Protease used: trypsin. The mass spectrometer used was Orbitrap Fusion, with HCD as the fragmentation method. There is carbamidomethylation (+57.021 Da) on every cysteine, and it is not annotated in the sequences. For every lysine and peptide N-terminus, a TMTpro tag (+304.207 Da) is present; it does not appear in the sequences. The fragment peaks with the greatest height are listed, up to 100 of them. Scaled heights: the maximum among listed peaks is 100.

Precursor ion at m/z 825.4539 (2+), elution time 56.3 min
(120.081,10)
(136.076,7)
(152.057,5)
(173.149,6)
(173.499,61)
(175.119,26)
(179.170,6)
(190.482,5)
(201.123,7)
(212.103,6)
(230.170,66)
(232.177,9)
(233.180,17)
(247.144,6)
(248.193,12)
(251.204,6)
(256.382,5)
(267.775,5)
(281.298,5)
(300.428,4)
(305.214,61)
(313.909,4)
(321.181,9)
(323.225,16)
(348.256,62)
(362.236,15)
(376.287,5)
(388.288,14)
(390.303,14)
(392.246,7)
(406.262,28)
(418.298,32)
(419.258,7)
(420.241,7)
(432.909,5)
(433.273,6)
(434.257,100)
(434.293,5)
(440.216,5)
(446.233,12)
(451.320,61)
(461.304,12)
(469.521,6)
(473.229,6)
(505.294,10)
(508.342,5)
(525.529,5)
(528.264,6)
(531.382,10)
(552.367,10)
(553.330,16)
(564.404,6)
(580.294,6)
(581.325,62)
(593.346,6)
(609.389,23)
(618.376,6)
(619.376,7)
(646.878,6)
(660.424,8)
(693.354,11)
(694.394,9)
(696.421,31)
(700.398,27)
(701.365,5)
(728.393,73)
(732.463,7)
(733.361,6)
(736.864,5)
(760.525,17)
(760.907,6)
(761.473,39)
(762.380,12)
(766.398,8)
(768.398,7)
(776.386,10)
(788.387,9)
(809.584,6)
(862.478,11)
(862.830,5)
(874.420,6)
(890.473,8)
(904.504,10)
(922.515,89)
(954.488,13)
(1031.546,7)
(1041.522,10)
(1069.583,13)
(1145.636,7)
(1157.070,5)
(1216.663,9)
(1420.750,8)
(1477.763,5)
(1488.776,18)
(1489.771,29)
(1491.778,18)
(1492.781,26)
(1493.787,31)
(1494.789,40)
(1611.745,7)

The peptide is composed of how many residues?
Number of residues: 9.

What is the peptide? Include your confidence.
EFFPESGTK [almost certain]

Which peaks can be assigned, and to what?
{"immonium F": 120.081, "intact tag": 305.214, "a1": 406.262, "b1": 434.257, "y1-NH3": 434.293, "y1": 451.320, "y2": 552.367, "a2": 553.330, "b2": 581.325, "y3": 609.389, "y4": 696.421, "a3": 700.398, "b3": 728.393, "y6-H2O": 904.504, "y6": 922.515, "b5": 954.488, "b6": 1041.522, "y7": 1069.583, "y8": 1216.663}

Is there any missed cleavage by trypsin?
Missed sites: 0.

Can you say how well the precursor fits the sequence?
Taking 825.4552 as the calculated m/z, the error equals -1.5 ppm.

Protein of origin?
Tyrosine--tRNA ligase, mitochondrial (Yars2, Q5I0L3), residues 44 to 52.